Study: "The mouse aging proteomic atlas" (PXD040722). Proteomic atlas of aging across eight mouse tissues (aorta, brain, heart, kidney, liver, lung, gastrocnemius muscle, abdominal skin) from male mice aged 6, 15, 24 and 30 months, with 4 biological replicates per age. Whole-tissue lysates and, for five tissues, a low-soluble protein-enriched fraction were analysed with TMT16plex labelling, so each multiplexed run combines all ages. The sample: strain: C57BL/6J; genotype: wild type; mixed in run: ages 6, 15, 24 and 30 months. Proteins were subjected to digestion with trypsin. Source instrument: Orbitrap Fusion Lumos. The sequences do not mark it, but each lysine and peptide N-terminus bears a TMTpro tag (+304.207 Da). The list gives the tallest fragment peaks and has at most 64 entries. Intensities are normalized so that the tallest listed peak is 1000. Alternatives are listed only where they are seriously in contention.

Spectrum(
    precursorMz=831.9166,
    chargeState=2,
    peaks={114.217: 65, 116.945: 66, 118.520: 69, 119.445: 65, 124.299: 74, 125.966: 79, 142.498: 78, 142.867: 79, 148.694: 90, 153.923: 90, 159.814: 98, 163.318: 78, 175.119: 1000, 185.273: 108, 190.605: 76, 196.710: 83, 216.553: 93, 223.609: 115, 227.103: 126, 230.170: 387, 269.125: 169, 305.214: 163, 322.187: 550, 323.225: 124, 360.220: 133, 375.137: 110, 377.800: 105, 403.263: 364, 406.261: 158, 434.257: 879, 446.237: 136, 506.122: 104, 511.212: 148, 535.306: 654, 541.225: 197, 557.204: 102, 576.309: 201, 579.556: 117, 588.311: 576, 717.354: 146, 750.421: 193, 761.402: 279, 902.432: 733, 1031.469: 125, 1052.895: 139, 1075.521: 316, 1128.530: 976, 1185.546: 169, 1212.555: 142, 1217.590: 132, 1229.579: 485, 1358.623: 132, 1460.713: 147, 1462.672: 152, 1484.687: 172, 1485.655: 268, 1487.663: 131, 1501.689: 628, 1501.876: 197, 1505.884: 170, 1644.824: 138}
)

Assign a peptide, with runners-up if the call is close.
ETPEGQEAAAAER (99%)

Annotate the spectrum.
175.12: y1
446.24: y4
588.31: y6
717.35: y7
902.43: y9
1031.47: y10
1128.53: y11
1229.58: y12
434.26: b1
535.31: b2
761.40: b4
1075.52: b7
1217.59: b9
1212.56: y12-NH3
406.26: a1
227.10: int PE
541.23: int PEGQE
305.21: whole tag